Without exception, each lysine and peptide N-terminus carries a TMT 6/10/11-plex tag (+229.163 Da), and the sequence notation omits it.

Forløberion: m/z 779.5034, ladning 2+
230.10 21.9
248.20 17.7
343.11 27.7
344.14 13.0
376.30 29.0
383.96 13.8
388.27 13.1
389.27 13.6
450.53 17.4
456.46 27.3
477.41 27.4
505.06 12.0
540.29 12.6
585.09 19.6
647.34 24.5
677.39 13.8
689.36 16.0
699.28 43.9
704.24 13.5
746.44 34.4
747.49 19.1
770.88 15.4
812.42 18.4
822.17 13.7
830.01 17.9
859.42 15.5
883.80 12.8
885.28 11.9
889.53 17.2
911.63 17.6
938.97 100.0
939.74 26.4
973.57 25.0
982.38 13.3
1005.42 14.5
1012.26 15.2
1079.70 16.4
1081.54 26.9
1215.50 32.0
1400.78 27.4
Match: IIENIVAVTK (secure)
PTMs: only the fixed ones
Molecular formula: C66[13C]8H130N14[15N]2O19
Calculated monoisotopic mass: 1556.9907 Da
Error: +1.0 ppm
Explained intensity: 46%
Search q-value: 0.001
Protein: Ribosomal L1 domain-containing protein 1 (RSL1D1, O76021)
Location: 226-235
Organism: Homo sapiens
Measured neutral mass: 1556.992 Da
Termini: one end was not made by the enzyme
Residues whose order the peaks leave open: none
Labelled peaks: y1 +K (376.30), y2 +T (477.41), y4 +AV (647.34), y5 +V (746.44), y6 +I (859.42), y7 +N (973.57), y9 +IE (1215.50), b1 +I (343.11), b2 +I (456.46), b3 +E (585.09), b4 +N (699.28), b5 +I (812.42), b6 +V (911.63), b7 +A (982.38), b8 +V (1081.54), y5 isotope (747.49)

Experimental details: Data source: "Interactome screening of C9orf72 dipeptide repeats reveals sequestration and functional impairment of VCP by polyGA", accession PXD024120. The sample was sourced from Homo sapiens. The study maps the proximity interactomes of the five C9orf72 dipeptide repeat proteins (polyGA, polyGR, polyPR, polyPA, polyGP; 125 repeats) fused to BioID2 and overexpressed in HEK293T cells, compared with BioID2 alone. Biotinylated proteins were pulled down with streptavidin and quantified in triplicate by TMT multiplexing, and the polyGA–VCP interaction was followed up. Conditions of this sample: strain: HEK293T; material: cells; extract: streptavidin pull-down of biotinylated proteins; mixed conditions: BioID2 alone, BioID2-polyGP, -polyGA, -polyPA, -polyGR, -polyPR, pools. The protein sample was treated with trypsin for digestion. Precursors were fragmented using CID; instrument: Orbitrap Fusion Lumos. The fragment scans are low resolution (about ±0.5 m/z).